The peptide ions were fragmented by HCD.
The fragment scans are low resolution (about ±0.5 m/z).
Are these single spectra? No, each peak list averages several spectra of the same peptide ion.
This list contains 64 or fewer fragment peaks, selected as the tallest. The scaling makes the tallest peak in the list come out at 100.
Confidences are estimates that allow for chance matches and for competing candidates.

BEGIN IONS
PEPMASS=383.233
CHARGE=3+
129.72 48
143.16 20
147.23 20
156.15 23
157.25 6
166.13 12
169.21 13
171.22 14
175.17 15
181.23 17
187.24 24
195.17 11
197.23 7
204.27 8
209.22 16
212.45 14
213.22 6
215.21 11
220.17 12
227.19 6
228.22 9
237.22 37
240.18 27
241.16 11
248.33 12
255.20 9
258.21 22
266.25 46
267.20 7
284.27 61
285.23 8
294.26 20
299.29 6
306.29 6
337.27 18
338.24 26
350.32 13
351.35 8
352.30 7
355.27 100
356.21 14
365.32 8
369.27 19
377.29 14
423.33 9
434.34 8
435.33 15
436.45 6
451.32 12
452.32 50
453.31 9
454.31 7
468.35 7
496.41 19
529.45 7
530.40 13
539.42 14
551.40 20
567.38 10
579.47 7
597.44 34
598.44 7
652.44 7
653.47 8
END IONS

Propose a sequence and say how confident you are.
KEPPVTLVHK 99%

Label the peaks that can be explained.
129.72: b2^2
147.23: y1
240.18: b2-H2O
258.21: b2
266.25: y2-H2O
284.27: y2
299.29: y5^2
337.27: b3-H2O
338.24: b3-NH3
355.27: b3
356.21: b3 iso1
365.32: y3-H2O
434.34: b4-H2O
435.33: b4-NH3
436.45: b4-NH3 iso1
452.32: b4
453.31: b4 iso1
496.41: y4
551.40: b5
579.47: y5-H2O
597.44: y5
598.44: y5 iso1
652.44: b6

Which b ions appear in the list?
b2, b3, b4, b5 and b6.

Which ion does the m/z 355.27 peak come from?
For m/z 355.27, the assignment is b3: the first 3 residues (KEP), charge 1+.

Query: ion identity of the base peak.
Assignment for m/z 355.27: b3, i.e. the first 3 residues (KEP), charge 1+.

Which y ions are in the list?
y1, y2, y4 and y5.